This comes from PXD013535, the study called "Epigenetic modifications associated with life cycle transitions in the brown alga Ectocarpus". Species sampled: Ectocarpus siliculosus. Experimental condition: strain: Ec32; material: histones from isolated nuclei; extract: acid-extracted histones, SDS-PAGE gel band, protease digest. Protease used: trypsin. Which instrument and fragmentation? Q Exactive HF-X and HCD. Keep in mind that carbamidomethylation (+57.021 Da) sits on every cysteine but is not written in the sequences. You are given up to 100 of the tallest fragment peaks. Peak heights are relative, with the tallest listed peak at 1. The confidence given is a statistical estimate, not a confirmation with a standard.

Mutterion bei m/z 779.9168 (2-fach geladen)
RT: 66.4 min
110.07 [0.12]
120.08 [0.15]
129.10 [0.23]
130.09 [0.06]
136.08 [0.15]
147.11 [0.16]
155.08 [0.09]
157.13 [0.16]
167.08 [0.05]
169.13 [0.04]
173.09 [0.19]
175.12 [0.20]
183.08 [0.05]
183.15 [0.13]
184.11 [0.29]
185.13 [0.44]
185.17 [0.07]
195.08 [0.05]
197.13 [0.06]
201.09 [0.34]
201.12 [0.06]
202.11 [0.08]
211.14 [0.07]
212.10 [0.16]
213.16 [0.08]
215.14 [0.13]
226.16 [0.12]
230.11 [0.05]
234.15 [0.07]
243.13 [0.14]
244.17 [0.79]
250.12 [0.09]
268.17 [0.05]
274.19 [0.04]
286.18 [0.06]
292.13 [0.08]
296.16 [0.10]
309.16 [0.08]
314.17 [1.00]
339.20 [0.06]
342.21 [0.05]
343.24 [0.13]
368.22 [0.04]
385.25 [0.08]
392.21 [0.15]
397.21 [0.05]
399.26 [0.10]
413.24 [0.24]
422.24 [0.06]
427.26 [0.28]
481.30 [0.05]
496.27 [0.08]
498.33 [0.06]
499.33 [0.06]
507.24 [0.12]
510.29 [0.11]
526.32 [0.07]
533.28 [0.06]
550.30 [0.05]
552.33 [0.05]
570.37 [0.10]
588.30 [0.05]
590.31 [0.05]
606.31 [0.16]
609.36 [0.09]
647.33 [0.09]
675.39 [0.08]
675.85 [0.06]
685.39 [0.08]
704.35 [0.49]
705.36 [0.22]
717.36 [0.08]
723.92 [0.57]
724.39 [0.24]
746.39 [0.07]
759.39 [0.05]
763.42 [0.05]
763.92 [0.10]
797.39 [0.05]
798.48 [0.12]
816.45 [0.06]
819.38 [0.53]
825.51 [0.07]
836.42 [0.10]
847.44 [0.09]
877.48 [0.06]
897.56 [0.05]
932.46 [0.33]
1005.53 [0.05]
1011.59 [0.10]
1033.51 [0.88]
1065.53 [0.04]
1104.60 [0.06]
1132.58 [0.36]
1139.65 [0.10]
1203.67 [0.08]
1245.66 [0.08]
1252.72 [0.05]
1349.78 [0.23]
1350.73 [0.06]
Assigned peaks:
mz,ion
175.12,y1 +R
274.19,y2 +V
590.31,y5 +GCV
647.33,y6 +G
704.35,y7 +G
819.38,y8 +D
932.46,y9 +L
1033.51,y10 +T
1132.58,y11 +V
1245.66,y12 +L
185.13,b2 +IA
314.17,b3 +E
427.26,b4 +L
526.32,b5 +V
296.16,b3-H2O
609.36,b6-H2O
157.13,a2
286.18,a3
399.26,a4
498.33,a5
413.24,int. AELV
Candidates:
1. IAELVTLDGGGCVVR | 0.99
Chemical formula: C66H115N19O22S | Monoisotopic mass: 1557.8185 Da | Matched intensity: 39%
Apparently also in the isolation window: EALMTTVHAM(ox)TATQMVVDGTSK [z=3] - y1 147.11, b2 201.09, y2 234.15, y4 392.21, y5 507.24, y6 606.31, y8 836.42, y10 1065.53